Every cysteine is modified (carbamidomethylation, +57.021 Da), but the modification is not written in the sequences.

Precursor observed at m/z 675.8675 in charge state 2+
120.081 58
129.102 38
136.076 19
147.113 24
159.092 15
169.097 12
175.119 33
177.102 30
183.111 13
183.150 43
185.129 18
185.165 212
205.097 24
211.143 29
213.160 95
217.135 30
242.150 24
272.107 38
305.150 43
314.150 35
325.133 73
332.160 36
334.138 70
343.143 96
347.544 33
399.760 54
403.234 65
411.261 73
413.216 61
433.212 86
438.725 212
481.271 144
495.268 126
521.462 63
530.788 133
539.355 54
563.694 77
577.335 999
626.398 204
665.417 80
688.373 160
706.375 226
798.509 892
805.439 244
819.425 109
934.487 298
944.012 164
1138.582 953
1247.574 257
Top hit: IVGFEVEPFSVK
Posterior probability: 99%
Modified residues: none
Chemical formula: C65H99N13O18
Bonds covered: 6 of 11
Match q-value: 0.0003
Residues the ladder does not order: I1-V2, G3-F4, P8-V11
Marked peaks: 147.113 = y1; 577.335 = y5; 706.375 = y6; 805.439 = y7; 934.487 = y8; 1138.582 = y10; 213.160 = b2; 129.102 = y1-H2O; 688.373 = y6-H2O; 185.165 = a2; 177.102 = int. GF-CO; 205.097 = int. GF; 314.150 = int. PFS-H2O; 332.160 = int. PFS; 334.138 = int. GFE; 120.081 = imm. F

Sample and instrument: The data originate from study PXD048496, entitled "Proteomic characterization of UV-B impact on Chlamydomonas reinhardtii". This sample is of Chlamydomonas reinhardtii origin. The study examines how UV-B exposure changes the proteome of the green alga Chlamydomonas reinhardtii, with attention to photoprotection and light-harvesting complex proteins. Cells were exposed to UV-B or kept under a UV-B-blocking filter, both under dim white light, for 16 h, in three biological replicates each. Proteolytic enzyme: trypsin. Recorded on Q Exactive HF.